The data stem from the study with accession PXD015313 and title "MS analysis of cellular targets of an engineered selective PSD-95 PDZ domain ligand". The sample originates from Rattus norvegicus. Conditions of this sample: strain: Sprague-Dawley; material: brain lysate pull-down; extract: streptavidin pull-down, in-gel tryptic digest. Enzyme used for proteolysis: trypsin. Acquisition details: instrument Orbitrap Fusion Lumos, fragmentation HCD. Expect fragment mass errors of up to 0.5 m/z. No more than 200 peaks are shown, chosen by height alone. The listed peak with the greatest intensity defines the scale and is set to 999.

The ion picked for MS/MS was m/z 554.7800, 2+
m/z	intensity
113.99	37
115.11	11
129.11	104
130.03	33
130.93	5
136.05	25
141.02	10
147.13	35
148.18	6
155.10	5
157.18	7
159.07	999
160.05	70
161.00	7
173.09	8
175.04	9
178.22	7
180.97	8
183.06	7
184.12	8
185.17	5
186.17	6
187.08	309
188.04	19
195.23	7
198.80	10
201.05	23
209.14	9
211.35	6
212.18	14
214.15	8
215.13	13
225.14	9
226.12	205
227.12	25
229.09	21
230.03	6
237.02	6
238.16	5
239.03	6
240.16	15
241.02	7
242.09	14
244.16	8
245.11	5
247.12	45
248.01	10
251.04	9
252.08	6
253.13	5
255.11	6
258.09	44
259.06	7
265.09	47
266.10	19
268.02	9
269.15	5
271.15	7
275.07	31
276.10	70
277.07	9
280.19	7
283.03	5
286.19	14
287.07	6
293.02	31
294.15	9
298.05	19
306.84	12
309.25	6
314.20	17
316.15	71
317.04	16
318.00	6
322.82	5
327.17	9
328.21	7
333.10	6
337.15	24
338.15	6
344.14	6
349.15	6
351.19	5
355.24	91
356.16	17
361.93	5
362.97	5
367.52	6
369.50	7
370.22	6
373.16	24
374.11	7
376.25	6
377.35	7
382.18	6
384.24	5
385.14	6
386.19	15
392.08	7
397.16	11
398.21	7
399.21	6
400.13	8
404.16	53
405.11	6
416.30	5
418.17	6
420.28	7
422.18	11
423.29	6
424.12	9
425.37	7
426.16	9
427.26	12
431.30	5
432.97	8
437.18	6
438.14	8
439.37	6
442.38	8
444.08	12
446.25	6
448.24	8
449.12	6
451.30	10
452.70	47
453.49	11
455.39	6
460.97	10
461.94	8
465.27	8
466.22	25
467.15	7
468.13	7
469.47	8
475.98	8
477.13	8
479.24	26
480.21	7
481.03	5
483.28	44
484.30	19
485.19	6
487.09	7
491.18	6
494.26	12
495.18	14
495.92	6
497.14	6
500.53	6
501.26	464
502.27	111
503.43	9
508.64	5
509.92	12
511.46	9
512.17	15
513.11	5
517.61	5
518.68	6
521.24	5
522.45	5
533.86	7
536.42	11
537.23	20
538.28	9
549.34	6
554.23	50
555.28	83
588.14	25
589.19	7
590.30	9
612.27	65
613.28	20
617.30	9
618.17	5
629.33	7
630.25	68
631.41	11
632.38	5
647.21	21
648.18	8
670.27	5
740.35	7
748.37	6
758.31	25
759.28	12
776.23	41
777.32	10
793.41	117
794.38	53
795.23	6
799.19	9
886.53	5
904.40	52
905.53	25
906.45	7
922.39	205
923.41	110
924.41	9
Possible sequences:
1) SVEYEPKEK (0.99)
Modifications: none
Chemical formula: C49H77N11O18
Calculated monoisotopic mass: 1107.5448 Da
Precursor mass error: +0.6 ppm
Intensity explained: 58%
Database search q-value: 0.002
Order not shown by the fragments: S1-V2
Explained peaks: {"147.13": "y_1", "276.10": "y_2", "404.16": "y_3", "501.26": "y_4", "630.25": "y_5", "793.41": "y_6", "922.39": "y_7", "187.08": "b_2", "316.15": "b_3", "479.24": "b_4", "129.11": "y_1-H2O", "258.09": "y_2-H2O", "483.28": "y_4-H2O", "612.27": "y_5-H2O", "904.40": "y_7-H2O", "159.07": "a_2", "136.05": "imm Y", "405.11": "y_3 13C", "480.21": "b_4 13C", "484.30": "y_4-H2O 13C", "502.27": "y_4 13C", "631.41": "y_5 13C", "794.38": "y_6 13C", "905.53": "y_7-H2O 13C", "923.41": "y_7 13C"}